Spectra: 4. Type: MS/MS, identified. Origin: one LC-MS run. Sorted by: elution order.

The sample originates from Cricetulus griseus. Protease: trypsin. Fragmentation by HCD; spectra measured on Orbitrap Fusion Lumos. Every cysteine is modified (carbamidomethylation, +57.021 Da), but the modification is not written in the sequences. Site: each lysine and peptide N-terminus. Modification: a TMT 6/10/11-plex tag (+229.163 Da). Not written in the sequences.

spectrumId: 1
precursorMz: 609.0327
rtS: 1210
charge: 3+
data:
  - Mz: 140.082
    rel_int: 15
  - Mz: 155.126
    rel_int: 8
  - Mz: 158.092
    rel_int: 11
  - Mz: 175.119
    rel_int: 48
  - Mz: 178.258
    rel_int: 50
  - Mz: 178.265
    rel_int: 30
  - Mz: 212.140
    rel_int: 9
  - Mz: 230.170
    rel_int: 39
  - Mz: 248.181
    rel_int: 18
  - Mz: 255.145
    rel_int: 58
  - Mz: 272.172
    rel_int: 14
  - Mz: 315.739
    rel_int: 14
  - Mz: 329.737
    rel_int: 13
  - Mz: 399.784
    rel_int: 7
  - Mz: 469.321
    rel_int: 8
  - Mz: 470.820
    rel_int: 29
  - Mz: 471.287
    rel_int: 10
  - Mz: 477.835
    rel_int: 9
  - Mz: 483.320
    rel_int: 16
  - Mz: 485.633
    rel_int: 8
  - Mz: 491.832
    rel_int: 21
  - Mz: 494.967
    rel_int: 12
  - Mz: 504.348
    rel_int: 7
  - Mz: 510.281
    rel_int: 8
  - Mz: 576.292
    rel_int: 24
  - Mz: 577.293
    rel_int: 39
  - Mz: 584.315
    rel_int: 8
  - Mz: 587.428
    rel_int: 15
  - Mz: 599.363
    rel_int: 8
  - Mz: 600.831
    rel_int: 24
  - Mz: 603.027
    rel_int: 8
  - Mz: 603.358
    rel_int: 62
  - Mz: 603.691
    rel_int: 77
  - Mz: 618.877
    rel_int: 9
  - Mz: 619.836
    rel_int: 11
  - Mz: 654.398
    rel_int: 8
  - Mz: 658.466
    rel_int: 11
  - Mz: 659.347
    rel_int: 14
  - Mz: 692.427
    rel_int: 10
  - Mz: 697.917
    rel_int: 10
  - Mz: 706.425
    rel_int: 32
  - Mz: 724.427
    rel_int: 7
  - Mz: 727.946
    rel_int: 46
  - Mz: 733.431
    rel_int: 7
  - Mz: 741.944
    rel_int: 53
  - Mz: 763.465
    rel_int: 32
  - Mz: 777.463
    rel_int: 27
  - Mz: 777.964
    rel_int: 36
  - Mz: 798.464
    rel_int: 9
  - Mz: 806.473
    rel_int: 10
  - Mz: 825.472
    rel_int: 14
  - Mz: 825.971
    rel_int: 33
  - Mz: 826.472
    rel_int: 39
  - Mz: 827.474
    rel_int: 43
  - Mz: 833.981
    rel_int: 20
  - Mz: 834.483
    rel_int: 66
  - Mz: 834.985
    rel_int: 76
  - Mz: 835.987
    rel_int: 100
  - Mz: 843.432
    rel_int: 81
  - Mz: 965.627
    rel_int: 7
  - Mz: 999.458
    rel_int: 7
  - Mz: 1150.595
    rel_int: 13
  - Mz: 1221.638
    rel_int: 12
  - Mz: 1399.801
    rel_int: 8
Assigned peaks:
158.092 y1-NH3+
175.119 y1+
230.170 whole tag
255.145 y2-NH3+
272.172 y2+
329.737 b2++
483.320 b5-NH3++
491.832 b5++
584.315 y12++
587.428 b1+
603.027 precursor-H2O+++
603.358 precursor-NH3+++
603.691 precursor-NH3+++ isotope
618.877 b8-NH3++
619.836 y13++
654.398 b9-NH3++
658.466 b2+
659.347 y7+
697.917 b10-NH3++
706.425 b10++
733.431 b11-NH3++
741.944 b11++
777.463 b12++
777.964 b12++ isotope
843.432 y9+
965.627 b5-NH3+
1150.595 y12-NH3+
1221.638 y13-NH3+
Peptide candidates:
#1 KAPARPSSASAAPR | high, 99%

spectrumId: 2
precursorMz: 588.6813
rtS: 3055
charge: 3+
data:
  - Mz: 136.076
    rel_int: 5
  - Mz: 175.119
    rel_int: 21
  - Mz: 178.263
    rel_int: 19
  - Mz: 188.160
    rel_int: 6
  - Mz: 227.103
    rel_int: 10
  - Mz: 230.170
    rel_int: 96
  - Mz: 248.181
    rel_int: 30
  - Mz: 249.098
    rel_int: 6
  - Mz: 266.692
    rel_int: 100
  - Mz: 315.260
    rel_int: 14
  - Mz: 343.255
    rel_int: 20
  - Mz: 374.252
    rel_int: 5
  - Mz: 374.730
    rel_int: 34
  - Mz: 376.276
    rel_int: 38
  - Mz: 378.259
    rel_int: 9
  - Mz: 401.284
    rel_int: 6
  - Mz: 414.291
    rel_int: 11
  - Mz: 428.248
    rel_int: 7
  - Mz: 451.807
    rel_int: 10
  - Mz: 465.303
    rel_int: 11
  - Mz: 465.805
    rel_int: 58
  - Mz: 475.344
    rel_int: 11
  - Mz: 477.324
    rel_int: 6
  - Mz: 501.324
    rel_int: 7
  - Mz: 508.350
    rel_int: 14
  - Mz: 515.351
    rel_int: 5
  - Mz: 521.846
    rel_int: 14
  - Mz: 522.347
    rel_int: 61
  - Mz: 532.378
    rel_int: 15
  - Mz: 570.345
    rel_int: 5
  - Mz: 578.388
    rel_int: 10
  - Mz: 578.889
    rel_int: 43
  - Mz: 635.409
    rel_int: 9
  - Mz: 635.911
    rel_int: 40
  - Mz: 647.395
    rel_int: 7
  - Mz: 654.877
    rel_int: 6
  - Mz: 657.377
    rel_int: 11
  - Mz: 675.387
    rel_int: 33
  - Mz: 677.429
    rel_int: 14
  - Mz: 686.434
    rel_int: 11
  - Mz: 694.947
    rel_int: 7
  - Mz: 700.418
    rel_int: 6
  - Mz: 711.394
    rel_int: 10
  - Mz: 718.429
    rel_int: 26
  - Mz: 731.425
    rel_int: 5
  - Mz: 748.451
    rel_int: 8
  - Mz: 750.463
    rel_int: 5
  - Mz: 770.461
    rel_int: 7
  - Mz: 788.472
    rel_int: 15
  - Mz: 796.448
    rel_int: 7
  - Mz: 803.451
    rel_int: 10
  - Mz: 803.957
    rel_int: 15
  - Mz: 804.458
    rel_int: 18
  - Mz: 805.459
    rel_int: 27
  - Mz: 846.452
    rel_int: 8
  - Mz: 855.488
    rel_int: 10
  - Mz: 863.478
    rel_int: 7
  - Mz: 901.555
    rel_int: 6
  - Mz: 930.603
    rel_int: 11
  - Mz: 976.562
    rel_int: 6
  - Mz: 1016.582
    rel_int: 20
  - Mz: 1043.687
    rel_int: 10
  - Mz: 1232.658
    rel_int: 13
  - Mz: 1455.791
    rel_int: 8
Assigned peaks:
175.119 y1+
230.170 whole tag
266.692 y2++
315.260 a1+
343.255 b1+
374.730 y4++
414.291 b2+
501.324 b3+
515.351 y2-NH3+
532.378 y2+
570.345 b4-H2O+
647.395 a5+
657.377 b5-H2O+
675.387 b5+
711.394 y11++
731.425 y4-NH3+
748.451 y4+
770.461 b6-H2O+
788.472 b6+
846.452 y5-NH3+
863.478 y5+
901.555 b7+
976.562 y6+
1016.582 b8+
1232.658 b10+
Peptide candidates:
#1 LASSSLLDTDKR | high, 99%

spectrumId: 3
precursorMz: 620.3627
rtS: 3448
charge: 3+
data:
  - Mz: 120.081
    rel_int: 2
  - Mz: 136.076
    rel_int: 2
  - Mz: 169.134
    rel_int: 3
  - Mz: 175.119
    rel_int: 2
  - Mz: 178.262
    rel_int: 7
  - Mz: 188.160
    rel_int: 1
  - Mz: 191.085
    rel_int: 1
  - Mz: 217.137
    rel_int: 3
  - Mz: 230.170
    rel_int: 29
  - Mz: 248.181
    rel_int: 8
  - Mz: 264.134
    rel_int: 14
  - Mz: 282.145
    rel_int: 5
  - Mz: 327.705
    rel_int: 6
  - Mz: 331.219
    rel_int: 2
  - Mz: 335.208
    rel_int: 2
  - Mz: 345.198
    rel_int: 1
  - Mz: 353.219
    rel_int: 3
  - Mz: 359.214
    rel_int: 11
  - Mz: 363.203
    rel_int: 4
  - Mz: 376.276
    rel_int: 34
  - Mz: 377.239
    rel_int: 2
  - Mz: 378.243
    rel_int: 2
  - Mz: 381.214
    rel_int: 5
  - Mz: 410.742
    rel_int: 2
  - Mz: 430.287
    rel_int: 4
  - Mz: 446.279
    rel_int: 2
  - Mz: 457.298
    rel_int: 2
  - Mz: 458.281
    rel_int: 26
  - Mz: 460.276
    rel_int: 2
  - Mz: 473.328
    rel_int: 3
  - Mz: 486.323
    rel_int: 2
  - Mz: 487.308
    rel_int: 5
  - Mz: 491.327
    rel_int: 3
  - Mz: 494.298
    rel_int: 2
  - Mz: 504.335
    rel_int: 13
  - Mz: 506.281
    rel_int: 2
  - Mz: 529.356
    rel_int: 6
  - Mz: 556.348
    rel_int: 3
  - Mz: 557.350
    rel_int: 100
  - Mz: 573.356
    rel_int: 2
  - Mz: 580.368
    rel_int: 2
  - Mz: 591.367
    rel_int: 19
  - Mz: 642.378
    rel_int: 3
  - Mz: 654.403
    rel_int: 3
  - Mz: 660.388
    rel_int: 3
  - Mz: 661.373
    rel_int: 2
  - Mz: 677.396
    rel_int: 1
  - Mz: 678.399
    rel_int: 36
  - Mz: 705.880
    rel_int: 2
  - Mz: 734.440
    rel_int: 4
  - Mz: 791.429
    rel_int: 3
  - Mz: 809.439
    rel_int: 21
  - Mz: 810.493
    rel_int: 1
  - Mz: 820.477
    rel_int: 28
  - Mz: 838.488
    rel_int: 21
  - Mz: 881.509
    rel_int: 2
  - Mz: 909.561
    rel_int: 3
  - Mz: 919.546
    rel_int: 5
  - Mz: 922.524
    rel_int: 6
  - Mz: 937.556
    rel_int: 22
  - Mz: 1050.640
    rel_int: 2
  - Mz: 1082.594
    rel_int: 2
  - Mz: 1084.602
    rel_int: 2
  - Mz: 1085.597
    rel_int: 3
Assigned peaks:
230.170 whole tag
264.134 PPS-H2O internal
282.145 PPS internal
331.219 a1+
359.214 b1+
376.276 y1+
381.214 VPPS internal
430.287 a2+
458.281 b2+
486.323 y2-H2O+
487.308 y2-NH3+
494.298 PPSVI internal
504.335 y2+
529.356 a3+
557.350 b3+
573.356 y3-H2O+
591.367 y3+
654.403 b4+
660.388 y4-H2O+
661.373 y4-NH3+
678.399 y4+
791.429 y5-H2O+
809.439 y5+
810.493 a6+
820.477 b6-H2O+
838.488 b6+
909.561 a7+
919.546 b7-H2O+
922.524 y6+
937.556 b7+
1050.640 b8+
Peptide candidates:
#1 EVVPPSVIMSSQK | high, 99%

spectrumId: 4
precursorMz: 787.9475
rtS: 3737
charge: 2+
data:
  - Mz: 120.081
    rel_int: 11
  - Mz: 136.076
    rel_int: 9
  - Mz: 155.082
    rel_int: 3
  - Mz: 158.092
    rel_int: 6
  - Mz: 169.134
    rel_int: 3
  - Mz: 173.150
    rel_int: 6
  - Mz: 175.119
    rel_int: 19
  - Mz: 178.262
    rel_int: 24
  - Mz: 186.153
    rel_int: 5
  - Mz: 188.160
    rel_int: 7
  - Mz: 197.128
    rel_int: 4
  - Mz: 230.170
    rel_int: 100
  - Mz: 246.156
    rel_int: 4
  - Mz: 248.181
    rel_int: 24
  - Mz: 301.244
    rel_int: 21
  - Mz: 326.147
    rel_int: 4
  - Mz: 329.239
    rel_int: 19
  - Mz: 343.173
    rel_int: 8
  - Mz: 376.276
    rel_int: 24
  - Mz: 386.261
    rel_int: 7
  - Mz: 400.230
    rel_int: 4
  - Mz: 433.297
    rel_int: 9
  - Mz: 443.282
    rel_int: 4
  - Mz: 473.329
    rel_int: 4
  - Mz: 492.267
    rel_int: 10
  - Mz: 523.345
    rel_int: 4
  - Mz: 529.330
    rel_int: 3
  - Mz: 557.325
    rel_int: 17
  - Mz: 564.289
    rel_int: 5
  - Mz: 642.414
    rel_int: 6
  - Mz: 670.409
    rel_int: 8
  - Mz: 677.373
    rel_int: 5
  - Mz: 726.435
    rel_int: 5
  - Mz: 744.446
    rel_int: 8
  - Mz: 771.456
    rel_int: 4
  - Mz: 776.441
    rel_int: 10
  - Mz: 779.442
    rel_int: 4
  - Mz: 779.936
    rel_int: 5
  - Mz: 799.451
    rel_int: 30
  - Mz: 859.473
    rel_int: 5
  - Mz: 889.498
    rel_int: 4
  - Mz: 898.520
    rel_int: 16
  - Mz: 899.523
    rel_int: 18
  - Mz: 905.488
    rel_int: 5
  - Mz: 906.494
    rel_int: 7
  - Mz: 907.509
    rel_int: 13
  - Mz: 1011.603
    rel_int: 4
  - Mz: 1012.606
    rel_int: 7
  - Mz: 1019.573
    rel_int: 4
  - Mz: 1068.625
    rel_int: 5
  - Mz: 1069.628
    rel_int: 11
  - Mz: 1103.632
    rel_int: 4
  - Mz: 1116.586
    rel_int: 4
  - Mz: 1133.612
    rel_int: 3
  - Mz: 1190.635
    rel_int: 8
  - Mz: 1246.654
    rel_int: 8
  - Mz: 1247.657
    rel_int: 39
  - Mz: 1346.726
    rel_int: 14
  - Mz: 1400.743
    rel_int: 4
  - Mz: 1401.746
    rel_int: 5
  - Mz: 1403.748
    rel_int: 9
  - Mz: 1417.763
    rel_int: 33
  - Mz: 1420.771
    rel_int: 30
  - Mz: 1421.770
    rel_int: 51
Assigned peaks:
120.081 immonium F
158.092 y1-NH3+
175.119 y1+
230.170 whole tag
246.156 y2+
301.244 a1+
329.239 b1+
343.173 y3-NH3+
386.261 b2+
443.282 b3+
529.330 a4+
557.325 b4+
564.289 y5+
642.414 a5+
670.409 b5+
677.373 y6+
771.456 a6+
776.441 y7+
799.451 b6+
898.520 b7+
899.523 b7+ isotope
905.488 y8+
1011.603 b8+
1068.625 b9+
1246.654 y12+
Peptide candidates:
#1 VGGNIEVLGFNAR | high, 99%